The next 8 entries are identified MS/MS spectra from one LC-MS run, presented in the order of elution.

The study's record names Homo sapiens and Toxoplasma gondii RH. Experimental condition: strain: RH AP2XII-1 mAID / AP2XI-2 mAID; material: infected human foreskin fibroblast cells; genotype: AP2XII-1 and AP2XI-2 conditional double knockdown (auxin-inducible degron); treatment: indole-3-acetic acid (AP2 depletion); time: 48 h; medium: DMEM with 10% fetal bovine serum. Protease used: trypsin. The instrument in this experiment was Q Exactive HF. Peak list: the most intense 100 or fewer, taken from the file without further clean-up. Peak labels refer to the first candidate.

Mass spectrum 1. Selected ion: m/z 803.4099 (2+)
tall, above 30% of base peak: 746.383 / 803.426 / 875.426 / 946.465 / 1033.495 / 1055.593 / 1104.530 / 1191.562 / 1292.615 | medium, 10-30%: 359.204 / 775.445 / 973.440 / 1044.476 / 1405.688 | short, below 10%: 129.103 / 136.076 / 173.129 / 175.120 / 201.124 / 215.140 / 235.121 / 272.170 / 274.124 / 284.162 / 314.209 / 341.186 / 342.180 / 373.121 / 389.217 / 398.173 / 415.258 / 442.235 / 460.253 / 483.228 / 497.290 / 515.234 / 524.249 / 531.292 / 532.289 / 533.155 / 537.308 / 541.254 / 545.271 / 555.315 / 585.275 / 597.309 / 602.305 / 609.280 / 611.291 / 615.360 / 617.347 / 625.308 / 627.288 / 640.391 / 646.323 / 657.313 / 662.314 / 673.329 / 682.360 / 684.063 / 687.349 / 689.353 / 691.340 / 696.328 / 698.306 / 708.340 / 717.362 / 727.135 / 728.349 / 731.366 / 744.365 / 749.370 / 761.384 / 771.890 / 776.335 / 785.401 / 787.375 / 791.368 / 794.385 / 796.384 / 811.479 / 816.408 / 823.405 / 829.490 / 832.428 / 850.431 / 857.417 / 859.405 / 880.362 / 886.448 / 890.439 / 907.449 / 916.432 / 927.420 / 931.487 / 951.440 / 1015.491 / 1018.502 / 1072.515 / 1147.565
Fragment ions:
175.120: y1 +R
389.217: y3 +VD
460.253: y4 +A
531.292: y5 +A
689.353: y7 +SA
746.383: y8 +G
875.426: y9 +E
946.465: y10 +A
1033.495: y11 +S
1104.530: y12 +A
1191.562: y13 +S
1292.615: y14 +T
1405.688: y15 +L
201.124: b2 +TV
314.209: b3 +L
415.258: b4 +T
857.417: y9-H2O
1015.491: y11-H2O
744.365: y16-NH3^2+
555.315: b6-H2O
173.129: a2
215.140: internal LT
Interpretation: TVLTSASAEGSAAAVDR
Probability correct: 99%
Mods: none; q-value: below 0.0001
Probably co-isolated: AMAALPHPSAAESQAGGDAAGADPSR, 3+, precursor 802.71. Ions: b3 274.124, y3 359.204, y5 545.271, y7 673.329, y11 973.440, y12 1044.476, b12 1147.565

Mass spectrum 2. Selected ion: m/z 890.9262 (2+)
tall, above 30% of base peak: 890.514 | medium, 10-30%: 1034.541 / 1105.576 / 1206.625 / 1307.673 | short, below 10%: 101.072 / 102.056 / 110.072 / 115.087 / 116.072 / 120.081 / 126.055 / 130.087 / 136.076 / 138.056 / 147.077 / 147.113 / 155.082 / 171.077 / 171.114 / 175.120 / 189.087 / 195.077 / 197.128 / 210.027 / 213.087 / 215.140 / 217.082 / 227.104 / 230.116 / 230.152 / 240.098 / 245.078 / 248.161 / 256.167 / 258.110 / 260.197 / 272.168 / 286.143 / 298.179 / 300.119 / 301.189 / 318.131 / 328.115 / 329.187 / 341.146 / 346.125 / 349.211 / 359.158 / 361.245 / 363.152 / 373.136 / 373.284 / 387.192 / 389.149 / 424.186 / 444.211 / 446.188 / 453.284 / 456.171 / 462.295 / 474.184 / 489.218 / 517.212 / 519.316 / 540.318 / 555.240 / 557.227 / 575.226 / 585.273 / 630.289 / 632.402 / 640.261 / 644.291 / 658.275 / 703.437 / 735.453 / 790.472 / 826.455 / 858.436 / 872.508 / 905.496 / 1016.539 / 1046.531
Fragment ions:
147.113: y1 +K
248.161: y2 +T
349.211: y3 +T
462.295: y4 +L
519.316: y5 +G
632.402: y6 +L
703.437: y7 +A
790.472: y8 +S
905.496: y9 +D
1034.541: y10 +E
1105.576: y11 +A
1206.625: y12 +T
1307.673: y13 +T
217.082: b2 +TD
346.125: b3 +E
474.184: b4 +Q
130.087: y1-NH3
230.152: y2-H2O
328.115: b3-H2O
456.171: b4-H2O
557.227: b5-H2O
658.275: b6-H2O
189.087: a2
318.131: a3
446.188: a4
171.114: internal LG
197.128: internal LT-H2O
215.140: internal LT
230.116: internal QT
240.098: internal EQ-H2O
245.078: internal DE
258.110: internal EQ
341.146: internal EQT-H2O
359.158: internal EQT
373.136: internal DEQ
101.072: immonium Q
102.056: immonium E
Interpretation: TDEQTTAEDSALGLTTK
Probability correct: 99%
Mods: none; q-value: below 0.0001; Taxon: Toxoplasma gondii

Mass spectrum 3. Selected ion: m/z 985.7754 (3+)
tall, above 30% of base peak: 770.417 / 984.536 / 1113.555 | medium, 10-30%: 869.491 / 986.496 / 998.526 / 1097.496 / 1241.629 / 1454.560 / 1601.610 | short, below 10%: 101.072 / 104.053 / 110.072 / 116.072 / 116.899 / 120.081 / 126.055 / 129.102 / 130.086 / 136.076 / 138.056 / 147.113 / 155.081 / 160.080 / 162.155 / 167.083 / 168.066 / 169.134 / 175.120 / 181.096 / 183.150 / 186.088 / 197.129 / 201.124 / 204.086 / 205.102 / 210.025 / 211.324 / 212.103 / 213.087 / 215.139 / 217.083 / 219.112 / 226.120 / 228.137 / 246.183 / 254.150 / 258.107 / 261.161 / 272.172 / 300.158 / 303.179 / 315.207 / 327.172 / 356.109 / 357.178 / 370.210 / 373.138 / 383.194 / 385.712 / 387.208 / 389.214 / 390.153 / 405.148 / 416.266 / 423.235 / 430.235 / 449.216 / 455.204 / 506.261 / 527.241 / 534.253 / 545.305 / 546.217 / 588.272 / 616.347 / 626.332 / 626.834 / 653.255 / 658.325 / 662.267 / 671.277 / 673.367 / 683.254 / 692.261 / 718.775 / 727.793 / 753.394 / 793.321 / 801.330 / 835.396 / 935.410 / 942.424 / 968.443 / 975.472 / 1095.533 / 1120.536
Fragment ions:
175.120: y1 +R
303.179: y2 +Q
416.266: y3 +L
545.305: y4 +E
616.347: y5 +A
673.367: y6 +G
770.417: y7 +P
385.712: y7^2+
869.491: y8 +V
998.526: y9 +E
1113.555: y10 +D
1241.629: y11 +Q
405.148: b4
692.261: b12^2+
1454.560: b13 +A
727.793: b13^2+
1601.610: b14 +F
801.330: b14^2+
300.158: y5-NH3^2+
753.394: y7-NH3
1095.533: y10-H2O
683.254: b12-H2O^2+
718.775: b13-H2O^2+
205.102: a2
155.081: internal PG
169.134: internal VP-CO
197.129: internal VP
217.083: internal DT
219.112: internal AF
226.120: internal PGA
254.150: internal VPG
258.107: internal GAE
261.161: internal FL
357.178: internal LQD
373.138: internal QDE
383.194: internal EVPG
101.072: immonium Q
104.053: immonium M
120.081: immonium F
Interpretation: MTGDSC[Carbamidomethyl]DTREETAFLQDEVPGAELQR
Probability correct: 90%
Mods: carbamidomethylation on C6; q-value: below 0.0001; Taxon: Toxoplasma gondii

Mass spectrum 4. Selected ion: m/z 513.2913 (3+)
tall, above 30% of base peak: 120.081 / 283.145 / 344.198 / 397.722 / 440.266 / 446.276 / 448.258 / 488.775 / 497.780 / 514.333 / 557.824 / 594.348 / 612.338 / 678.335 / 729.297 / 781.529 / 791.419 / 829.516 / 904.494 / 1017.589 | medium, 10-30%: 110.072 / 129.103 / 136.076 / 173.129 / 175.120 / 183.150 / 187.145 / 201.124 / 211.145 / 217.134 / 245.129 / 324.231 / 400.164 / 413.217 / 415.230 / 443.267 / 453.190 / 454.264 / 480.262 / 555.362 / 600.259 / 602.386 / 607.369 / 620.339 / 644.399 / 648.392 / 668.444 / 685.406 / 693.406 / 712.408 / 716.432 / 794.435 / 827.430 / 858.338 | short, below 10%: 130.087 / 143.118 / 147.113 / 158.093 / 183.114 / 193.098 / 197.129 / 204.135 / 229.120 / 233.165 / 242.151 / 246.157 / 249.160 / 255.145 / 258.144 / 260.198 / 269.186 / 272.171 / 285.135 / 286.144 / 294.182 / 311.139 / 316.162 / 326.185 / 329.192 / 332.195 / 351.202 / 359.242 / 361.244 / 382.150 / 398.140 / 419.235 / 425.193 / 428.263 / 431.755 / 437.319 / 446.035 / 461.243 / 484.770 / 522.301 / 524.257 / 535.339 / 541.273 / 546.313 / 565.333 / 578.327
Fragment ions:
147.113: y1 +K
413.217: y3 +HE
541.273: y4 +Q
678.335: y5 +H
791.419: y6 +I
904.494: y7 +L
1017.589: y8 +L
557.824: y9^2+ +P
311.139: b2 +FY
129.103: y1-H2O
130.087: y1-NH3
258.144: y2-H2O
283.145: a2
324.231: internal LPL
110.072: immonium H
120.081: immonium F
136.076: immonium Y
Interpretation: FYLPLLIHQHEK
Probability correct: 99%
Mods: none; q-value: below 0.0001; Taxon: Homo sapiens
Probably co-isolated: SLDFGFTIK, 2+, precursor 514.28. Ions: b2 201.124, y2 260.198, y3 361.244, y5 565.333, y6 712.408, y7 827.430

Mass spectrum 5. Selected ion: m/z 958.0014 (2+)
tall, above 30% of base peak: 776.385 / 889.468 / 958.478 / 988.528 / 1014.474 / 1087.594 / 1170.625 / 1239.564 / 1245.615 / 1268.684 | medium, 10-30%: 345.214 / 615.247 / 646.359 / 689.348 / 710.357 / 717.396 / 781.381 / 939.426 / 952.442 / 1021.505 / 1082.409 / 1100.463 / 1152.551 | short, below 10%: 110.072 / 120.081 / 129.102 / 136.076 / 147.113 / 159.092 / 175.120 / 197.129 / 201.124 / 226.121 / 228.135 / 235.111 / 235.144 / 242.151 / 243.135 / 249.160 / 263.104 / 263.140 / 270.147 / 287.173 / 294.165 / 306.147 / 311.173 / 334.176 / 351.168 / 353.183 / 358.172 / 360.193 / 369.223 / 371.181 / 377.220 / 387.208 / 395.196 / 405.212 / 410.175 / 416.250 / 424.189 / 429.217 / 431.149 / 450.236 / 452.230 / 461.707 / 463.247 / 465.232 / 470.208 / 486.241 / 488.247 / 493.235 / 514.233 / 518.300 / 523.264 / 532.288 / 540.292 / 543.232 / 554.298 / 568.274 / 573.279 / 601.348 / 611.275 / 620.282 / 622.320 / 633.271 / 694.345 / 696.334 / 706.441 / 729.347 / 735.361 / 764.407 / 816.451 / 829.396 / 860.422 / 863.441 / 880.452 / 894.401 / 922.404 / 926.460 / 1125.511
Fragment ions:
147.113: y1 +K
345.214: y3 +PT
416.250: y4 +A
689.348: y7 +GTD
776.385: y8 +S
889.468: y9 +L
988.528: y10 +V
1087.594: y11 +V
263.140: b2 +YV
334.176: b3 +A
405.212: b4 +A
568.274: b5 +Y
129.102: y1-H2O
387.208: b4-H2O
235.144: a2
377.220: a4
242.151: internal VAA
270.147: internal APT
306.147: internal AAY
424.189: internal YLM[Oxidation]
136.076: immonium Y
Interpretation: YVAAYLM[Oxidation]VVLSGTDAPTK
Probability correct: 99%
Mods: oxidation on M7; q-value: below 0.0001; Taxon: Toxoplasma gondii

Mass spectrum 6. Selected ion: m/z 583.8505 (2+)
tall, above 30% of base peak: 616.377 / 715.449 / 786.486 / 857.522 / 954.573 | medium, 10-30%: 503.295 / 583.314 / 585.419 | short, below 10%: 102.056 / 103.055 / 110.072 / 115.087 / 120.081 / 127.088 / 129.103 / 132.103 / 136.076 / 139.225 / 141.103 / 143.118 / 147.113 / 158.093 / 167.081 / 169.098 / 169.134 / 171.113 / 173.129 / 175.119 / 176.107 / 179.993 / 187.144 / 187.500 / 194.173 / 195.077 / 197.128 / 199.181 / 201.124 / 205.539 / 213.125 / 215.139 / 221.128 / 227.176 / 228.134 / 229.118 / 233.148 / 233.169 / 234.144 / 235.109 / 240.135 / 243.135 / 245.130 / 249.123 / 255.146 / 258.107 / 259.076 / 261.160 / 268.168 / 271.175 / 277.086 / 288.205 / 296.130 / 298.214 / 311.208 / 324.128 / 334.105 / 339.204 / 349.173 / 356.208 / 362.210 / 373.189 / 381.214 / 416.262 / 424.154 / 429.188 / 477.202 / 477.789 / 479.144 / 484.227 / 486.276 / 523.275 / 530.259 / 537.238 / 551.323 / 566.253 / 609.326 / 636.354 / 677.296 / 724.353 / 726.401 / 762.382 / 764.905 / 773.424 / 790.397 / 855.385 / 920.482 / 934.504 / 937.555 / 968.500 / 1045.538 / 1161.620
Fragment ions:
175.119: y1 +R
288.205: y2 +L
416.262: y3 +Q
503.295: y4 +S
616.377: y5 +L
715.449: y6 +V
786.486: y7 +A
857.522: y8 +A
954.573: y9 +P
477.789: y9^2+
213.125: b2 +[Acetyl]-AV
381.214: b4 +PA
551.323: b6 +AV
158.093: y1-NH3
271.175: y2-NH3
937.555: y9-NH3
141.103: internal PA-CO
143.118: internal AV-CO
169.098: internal PA
169.134: internal VP-CO
171.113: internal AV
173.129: internal LS-CO
197.128: internal VP
201.124: internal LS
240.135: internal PAA
268.168: internal VPA
339.204: internal VPAA
Interpretation: [Acetyl]-AVPAAVLSQLR
Probability correct: 99%
Mods: acetylation on the N-terminus; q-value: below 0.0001; Taxon: Toxoplasma gondii

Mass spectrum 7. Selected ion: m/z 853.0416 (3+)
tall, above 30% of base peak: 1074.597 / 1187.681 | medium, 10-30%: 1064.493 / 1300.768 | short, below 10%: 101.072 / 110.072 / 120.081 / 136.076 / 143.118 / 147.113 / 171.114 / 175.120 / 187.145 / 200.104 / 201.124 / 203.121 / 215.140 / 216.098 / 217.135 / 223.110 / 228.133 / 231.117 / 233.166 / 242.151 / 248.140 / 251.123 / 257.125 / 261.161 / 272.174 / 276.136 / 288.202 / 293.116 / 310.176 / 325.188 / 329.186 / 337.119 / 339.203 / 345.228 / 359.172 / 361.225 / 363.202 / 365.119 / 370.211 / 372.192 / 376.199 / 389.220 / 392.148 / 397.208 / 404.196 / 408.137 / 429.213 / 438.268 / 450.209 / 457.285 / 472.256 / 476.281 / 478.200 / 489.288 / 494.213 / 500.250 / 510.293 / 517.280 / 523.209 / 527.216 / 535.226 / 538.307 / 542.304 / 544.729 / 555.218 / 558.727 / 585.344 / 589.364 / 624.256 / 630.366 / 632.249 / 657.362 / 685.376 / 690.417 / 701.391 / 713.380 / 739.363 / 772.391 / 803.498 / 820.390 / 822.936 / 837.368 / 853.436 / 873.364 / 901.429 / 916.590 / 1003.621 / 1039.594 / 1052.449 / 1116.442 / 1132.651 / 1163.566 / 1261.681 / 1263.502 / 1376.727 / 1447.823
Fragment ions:
147.113: y1 +K
310.176: y2 +Y
397.208: y3 +S
510.293: y4 +L
657.362: y5 +F
329.186: y5^2+
772.391: y6 +D
901.429: y7 +E
1064.493: y8 +Y
1163.566: y9 +V
523.209: b10^2+
1116.442: b11 +A
558.727: b11^2+
1263.502: b12 +F
1052.449: b11-CH4SO
110.072: immonium H
120.081: immonium F
136.076: immonium Y
Interpretation: DM[Oxidation]M[Oxidation]THGPVSGAFMVYEDFLSYK
Probability correct: 85%
Mods: oxidation on M2 and oxidation on M3; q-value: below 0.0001; Taxon: Toxoplasma gondii
Probably co-isolated: GAQFLLPYINLEGIR, 2+, precursor 852.48. Ions: y1 175.120, b3 257.125, y2 288.202, y3 345.228, b4 404.196, b5 517.280, b6 630.366, y6 701.391, y9 1074.597, y10 1187.681, y11 1300.768, y12 1447.823

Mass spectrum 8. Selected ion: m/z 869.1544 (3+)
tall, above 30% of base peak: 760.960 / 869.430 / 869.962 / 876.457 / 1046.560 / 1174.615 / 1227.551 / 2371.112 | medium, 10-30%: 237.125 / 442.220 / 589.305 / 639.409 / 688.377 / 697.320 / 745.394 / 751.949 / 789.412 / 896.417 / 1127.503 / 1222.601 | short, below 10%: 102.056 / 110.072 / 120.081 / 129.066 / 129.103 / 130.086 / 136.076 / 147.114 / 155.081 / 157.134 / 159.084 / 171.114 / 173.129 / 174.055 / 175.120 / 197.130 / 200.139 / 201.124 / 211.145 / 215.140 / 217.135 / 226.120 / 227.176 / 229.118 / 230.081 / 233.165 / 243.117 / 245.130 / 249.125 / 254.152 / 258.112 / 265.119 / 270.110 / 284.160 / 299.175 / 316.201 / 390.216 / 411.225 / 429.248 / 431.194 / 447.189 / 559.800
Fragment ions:
175.120: y1 +R
390.216: y3 +SQ
589.305: y5 +AQ
688.377: y6 +V
789.412: y7 +T
876.457: y8 +S
1046.560: y10 +GI
1174.615: y11 +Q
299.175: b3 +ALN
157.134: a2
171.114: internal GI
173.129: internal TV-CO
197.130: internal PV
201.124: internal TV
211.145: internal PI
226.120: internal QP
227.176: internal IL
411.225: internal PVVD
Interpretation: ALNQPILPVVDATVQGISTVAQSQR
Probability correct: 90%
Mods: none; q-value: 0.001; Taxon: Toxoplasma gondii